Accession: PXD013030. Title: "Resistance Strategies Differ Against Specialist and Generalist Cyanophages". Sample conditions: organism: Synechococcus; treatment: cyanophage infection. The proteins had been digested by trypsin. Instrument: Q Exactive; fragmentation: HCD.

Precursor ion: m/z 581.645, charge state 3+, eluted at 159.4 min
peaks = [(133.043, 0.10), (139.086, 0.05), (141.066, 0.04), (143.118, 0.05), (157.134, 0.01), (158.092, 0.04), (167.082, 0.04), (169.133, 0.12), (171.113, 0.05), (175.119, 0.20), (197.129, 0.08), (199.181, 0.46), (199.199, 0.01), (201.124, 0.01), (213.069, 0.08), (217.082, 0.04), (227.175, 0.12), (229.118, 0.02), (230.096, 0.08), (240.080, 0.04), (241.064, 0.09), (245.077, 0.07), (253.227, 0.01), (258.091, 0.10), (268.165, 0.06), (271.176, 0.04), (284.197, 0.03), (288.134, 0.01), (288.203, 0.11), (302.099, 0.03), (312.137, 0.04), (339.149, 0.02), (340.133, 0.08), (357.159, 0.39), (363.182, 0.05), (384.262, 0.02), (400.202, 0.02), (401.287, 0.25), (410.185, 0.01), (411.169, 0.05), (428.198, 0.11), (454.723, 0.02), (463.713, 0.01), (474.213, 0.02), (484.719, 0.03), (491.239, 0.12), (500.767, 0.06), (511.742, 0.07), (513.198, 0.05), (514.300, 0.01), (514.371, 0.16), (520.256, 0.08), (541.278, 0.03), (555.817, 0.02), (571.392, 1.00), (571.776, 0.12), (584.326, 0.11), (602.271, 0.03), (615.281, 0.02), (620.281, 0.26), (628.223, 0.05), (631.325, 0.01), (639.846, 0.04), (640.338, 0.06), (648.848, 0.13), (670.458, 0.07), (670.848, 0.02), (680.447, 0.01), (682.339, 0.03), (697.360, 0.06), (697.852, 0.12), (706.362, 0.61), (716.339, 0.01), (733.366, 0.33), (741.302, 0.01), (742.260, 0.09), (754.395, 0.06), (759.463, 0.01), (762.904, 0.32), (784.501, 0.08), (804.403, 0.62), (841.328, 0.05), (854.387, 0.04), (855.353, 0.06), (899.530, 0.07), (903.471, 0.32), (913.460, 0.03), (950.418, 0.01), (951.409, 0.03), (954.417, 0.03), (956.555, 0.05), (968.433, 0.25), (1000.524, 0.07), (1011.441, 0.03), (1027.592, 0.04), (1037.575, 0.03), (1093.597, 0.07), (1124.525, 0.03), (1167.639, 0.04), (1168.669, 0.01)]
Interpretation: [Carbamidomethyl]-LLDEGMAGDNVGLLLR [highly likely, 85%]; alternatively anything else [less likely, 15%]
Molecular formula: C74H127N21O25S | Theoretical neutral mass: 1741.9033 Da | Observed mass: 1741.913 Da
Marked peaks: {"143.118": "a1", "158.092": "y1-NH3", "171.113": "b1", "175.119": "y1", "271.176": "y2-NH3", "284.197": "b2", "288.203": "y2", "302.099": "int(DEG)", "384.262": "y3-NH3", "401.287": "y3", "514.300": "y10(2+)", "514.371": "y4", "571.392": "y5", "670.458": "y6", "784.501": "y7", "899.530": "y8", "956.555": "y9", "1027.592": "y10"}